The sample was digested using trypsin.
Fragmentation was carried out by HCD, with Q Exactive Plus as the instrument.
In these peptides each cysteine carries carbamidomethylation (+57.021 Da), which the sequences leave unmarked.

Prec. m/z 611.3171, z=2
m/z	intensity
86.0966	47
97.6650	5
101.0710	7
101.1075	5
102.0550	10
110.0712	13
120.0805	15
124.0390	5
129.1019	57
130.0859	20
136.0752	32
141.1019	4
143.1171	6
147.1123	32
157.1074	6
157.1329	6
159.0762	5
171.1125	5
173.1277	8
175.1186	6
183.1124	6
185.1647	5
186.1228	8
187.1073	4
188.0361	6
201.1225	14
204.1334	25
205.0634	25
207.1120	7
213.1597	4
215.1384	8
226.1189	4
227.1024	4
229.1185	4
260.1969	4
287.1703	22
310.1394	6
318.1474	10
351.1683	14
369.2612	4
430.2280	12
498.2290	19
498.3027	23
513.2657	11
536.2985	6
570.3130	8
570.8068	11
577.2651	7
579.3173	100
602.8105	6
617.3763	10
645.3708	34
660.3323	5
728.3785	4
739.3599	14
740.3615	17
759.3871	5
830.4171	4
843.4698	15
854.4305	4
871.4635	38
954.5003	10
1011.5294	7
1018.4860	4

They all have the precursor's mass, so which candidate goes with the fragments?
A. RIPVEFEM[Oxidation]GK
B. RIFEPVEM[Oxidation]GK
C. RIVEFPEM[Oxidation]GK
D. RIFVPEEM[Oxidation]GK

Option C, RIVEFPEM[Oxidation]GK.

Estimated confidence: near certain, 99%
Fragment matches: 86.0966 = L/I immonium, 101.1075 = K immonium, 102.0550 = E immonium, 120.0805 = F immonium, 129.1019 = y1-H2O, 130.0859 = y1-NH3, 147.1123 = y1, 186.1228 = y2-H2O, 187.1073 = y2-NH3, 204.1334 = y2, 287.1703 = y3-CH4SO, 351.1683 = y3, 369.2612 = b3, 498.3027 = b4, 513.2657 = y5-CH4SO, 577.2651 = y5, 579.3173 = precursor-CH4SO^2+, 602.8105 = precursor-NH3^2+, 617.3763 = a5, 645.3708 = b5, 660.3323 = y6-CH4SO, 843.4698 = a7, 854.4305 = b7-NH3, 871.4635 = b7, 954.5003 = b8-CH4SO